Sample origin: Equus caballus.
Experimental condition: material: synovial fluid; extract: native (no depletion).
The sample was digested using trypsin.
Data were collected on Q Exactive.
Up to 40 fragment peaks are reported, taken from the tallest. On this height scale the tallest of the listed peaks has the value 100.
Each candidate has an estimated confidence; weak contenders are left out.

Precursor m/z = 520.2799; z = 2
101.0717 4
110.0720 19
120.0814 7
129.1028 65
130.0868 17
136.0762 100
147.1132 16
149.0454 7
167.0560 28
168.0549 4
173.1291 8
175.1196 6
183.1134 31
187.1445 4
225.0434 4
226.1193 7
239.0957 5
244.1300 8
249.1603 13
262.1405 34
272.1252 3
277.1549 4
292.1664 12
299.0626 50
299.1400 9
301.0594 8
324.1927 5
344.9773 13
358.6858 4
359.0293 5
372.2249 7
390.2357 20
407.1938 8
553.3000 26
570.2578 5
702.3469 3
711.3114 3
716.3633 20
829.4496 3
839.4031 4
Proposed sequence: (-17.03)-QVLYYKDK - almost certain
Mods: cyclisation to pyroglutamate on the N-terminus
Elemental formula: C50H74N10O14
Theoretical neutral mass: 1038.5386 Da
Precursor error: +6.4 ppm
Intensity explained: 65%
Bond coverage: 6 of 7
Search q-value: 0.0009
Protein: Beta-2-glycoprotein 1 (APOH, F6Z041)
Location: 222-229
Organism: Equus caballus
What each peak is:
- 136.0762: immonium Y
- 129.1028: y(1)-H2O
- 262.1405: y(2)
- 183.1134: a(2)
- 553.3000: y(4)
- 390.2357: y(3)
- 716.3633: y(5)
- 130.0868: y(1)-NH3
- 147.1132: y(1)
- 292.1664: int(YK)
- 407.1938: int(YKD)
- 244.1300: y(2)-H2O
- 372.2249: y(3)-H2O
- 570.2578: int(YYKD)
- 324.1927: b(3)
- 277.1549: y(4)^2
- 101.0717: immonium Q
- 358.6858: y(5)^2
- 829.4496: y(6)